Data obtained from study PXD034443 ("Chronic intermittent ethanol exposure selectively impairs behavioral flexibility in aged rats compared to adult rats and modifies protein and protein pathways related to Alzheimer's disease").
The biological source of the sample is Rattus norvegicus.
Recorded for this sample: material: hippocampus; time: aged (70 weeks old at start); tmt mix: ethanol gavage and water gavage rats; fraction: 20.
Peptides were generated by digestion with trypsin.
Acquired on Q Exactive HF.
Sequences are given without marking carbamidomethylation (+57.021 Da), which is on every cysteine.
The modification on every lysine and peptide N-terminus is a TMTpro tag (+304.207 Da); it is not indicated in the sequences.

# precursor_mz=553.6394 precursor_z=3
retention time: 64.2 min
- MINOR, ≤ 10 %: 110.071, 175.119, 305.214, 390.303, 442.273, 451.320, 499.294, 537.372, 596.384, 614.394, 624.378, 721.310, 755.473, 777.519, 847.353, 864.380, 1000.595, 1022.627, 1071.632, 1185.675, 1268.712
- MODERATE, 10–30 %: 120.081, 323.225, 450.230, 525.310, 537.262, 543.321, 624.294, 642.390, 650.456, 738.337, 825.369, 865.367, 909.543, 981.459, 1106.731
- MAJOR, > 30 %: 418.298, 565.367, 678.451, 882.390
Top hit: LFIVGSNSSSSTR [very high]
Mods: only the fixed ones
Monoisotopic mass: 1657.8960 Da
Precursor error: +0.2 ppm
Intensity explained: 73%
Backbone bonds with an ion: 10 of 12
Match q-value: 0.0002
Source protein: Glutamate--cysteine ligase regulatory subunit (Gclm, P48508)
Neutral mass: 1657.896 Da
Assignments:
mz,ion
120.081,imm F
175.119,y(1)+
305.214,cleaved tag
390.303,a(1)+
418.298,b(1)+
450.230,y(4)+
537.262,y(5)+
537.372,a(2)+
565.367,b(2)+
624.294,y(6)+
650.456,a(3)+
678.451,b(3)+
721.310,y(7)-NH3+
738.337,y(7)+
777.519,b(4)+
825.369,y(8)+
864.380,y(9)-H2O+
865.367,y(9)-NH3+
882.390,y(9)+
981.459,y(10)+